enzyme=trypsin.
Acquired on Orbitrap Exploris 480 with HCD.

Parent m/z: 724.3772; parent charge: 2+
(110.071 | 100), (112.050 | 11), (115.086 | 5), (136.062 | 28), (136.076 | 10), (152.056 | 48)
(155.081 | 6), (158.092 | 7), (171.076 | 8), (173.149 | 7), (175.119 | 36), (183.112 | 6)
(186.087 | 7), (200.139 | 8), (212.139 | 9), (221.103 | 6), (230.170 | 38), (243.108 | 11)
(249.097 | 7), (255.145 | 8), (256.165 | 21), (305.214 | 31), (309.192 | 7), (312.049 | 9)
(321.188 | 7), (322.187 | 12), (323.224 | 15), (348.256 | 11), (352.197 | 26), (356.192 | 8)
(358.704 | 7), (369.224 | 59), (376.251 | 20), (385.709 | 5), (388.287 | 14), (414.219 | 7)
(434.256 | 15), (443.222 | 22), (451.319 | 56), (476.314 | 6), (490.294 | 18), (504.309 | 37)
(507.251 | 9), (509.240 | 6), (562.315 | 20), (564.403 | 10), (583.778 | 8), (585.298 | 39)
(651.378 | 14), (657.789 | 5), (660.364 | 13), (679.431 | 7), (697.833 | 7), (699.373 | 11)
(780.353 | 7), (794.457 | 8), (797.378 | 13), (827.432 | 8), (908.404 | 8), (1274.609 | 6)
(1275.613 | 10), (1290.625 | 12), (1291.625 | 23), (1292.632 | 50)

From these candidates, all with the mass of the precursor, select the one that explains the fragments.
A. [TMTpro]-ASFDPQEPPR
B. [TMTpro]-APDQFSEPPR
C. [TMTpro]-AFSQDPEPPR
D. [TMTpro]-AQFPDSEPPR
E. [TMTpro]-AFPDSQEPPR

It's D: [TMTpro]-AQFPDSEPPR. For the b and y ions, the match counts are 3 for A, 4 for B, 3 for C, 7 for D and 3 for E.

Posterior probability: 99%
Annotation: 158.092 y(1)-NH3 | 175.119 y(1) | 255.145 y(2)-NH3 | 305.214 intact tag | 348.256 a(1) | 352.197 y(3)-NH3 | 369.224 y(3) | 376.251 b(1) | 476.314 a(2) | 504.309 b(2) | 585.298 y(5) | 651.378 b(3) | 780.353 y(7)-NH3 | 797.378 y(7)